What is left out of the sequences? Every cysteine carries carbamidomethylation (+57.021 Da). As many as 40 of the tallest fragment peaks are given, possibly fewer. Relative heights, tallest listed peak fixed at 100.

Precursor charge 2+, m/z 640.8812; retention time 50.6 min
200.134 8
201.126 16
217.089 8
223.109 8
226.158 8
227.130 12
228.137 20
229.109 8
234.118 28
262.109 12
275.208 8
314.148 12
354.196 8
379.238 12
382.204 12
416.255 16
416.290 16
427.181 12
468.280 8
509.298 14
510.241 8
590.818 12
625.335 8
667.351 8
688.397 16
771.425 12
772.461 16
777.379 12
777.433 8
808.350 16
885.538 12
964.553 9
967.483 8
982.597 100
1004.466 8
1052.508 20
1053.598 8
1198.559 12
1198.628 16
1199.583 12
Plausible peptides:
  AGVAPLSVAVTAPK (high)
Formula: C58H101N15O17
Monoisotopic mass: 1279.7500 Da
Backbone bonds with an ion: 5 of 13
Precursor neutral mass: 1279.748 Da
Order not fixed by the main ion series: A1-V3, S7-V10, T11-K14
Peaks accounted for:
y10	982.597
b3	228.137
y4	416.255
y8	772.461
b6	509.298
y9	885.538
y2-H2O	226.158
internal PLSVA	468.280

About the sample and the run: Sample: Oncorhynchus mykiss. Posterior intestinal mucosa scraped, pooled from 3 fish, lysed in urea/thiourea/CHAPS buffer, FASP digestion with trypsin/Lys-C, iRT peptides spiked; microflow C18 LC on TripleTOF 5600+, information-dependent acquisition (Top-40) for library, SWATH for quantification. Sample conditions: material: posterior intestinal mucosa; treatment: Yersinia ruckeri biotype 1 (CSF007-82) bath exposure; time: 3 days post exposure; extract: FASP tryptic digest. Enzyme used for proteolysis: trypsin. The measurements were made on TripleTOF 5600.